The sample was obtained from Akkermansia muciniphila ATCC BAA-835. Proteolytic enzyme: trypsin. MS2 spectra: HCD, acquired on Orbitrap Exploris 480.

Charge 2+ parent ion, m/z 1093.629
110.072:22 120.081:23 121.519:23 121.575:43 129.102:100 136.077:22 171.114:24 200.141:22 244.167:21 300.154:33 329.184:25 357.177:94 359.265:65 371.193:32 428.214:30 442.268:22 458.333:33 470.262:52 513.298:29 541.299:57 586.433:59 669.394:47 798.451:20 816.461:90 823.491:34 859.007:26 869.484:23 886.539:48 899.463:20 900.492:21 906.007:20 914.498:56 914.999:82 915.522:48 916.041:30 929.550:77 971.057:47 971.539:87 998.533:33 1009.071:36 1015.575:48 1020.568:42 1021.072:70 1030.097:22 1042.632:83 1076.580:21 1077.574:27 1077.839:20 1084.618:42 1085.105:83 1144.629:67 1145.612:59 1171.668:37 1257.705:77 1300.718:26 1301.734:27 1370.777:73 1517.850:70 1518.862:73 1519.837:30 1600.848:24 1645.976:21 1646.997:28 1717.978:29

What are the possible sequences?
AVGEIAKFLIEEGQDKVLVK
Match confidence: near certain

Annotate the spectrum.
120.081 imm(F) | 129.102 y1-H2O | 171.114 b2 | 200.141 a3 | 300.154 int(GEI) | 329.184 a4 | 357.177 b4 | 359.265 y3 | 371.193 int(GEIA) | 442.268 a5 | 458.333 y4 | 470.262 b5 | 513.298 b10-NH3^2 | 541.299 b6 | 586.433 y5 | 669.394 b7 | 798.451 b8-H2O | 816.461 b8 | 823.491 y14^2 | 859.007 y15^2 | 886.539 y8 | 914.498 b17^2 | 914.999 b17^2 13C | 929.550 b9 | 971.057 b18^2 | 971.539 y17-NH3^2 | 998.533 y9-NH3 | 1015.575 y9 | 1020.568 b19^2 | 1021.072 b19^2 13C | 1042.632 b10 | 1084.618 precursor-H2O^2 | 1085.105 precursor-NH3^2 | 1144.629 y10 | 1171.668 b11 | 1257.705 y11 | 1300.718 b12 | 1370.777 y12 | 1517.850 y13 | 1518.862 y13 13C | 1600.848 b15 | 1645.976 y14

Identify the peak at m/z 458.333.
mz=458.333; ion=y4; description=the last 4 residues (VLVK), charge 1+